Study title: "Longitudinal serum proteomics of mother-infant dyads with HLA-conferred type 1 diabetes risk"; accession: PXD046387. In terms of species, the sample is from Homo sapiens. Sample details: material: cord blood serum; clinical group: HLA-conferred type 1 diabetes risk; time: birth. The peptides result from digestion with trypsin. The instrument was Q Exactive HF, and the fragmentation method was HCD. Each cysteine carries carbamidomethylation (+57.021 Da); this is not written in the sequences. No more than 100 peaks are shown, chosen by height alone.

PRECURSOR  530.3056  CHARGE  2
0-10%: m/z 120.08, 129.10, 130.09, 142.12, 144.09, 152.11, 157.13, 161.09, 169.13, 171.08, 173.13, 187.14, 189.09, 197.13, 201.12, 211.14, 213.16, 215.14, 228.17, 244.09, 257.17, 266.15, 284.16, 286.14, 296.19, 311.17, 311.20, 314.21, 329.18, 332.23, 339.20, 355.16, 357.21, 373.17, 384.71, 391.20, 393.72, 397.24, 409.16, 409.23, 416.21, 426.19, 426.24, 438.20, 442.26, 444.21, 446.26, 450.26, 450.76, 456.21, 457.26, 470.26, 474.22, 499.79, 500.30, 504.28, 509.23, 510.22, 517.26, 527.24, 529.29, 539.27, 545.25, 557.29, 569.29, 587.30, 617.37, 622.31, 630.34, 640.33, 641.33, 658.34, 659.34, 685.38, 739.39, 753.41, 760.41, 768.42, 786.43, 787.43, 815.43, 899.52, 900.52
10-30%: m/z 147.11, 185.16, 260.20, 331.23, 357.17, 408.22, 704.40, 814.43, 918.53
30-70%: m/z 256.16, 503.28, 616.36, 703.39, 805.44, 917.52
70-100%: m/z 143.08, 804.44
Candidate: [+43.0058]-VLTSLGDAIK, moderate
Fragment matches: 129.10 (y1-H2O), 130.09 (y1-NH3), 143.08 (b1), 144.09 (b1 isotope), 147.11 (y1), 161.09 (internal TS-CO), 171.08 (internal TS-H2O), 173.13 (internal SL-CO), 187.14 (internal LT-CO), 189.09 (internal TS), 197.13 (internal LT-H2O), 201.12 (internal SL), 215.14 (internal LT), 228.17 (a2), 244.09 (internal GDA), 256.16 (b2), 257.17 (b2 isotope), 260.20 (y2), 286.14 (internal LGD), 314.21 (y3-NH3), 331.23 (y3), 332.23 (y3 isotope), 339.20 (b3-H2O), 357.17 (internal LGDA), 357.21 (b3), 373.17 (internal SLGD), 393.72 (y8-H2O 2+), 446.26 (y4), 450.26 (y9-H2O 2+), 450.76 (y9-H2O 2+ isotope), 503.28 (y5), 504.28 (y5 isotope), 616.36 (y6), 617.37 (y6 isotope), 685.38 (y7-H2O), 703.39 (y7), 704.40 (y7 isotope), 786.43 (y8-H2O), 787.43 (y8-H2O isotope), 804.44 (y8), 805.44 (y8 isotope), 899.52 (y9-H2O), 900.52 (y9-H2O isotope), 917.52 (y9), 918.53 (y9 isotope)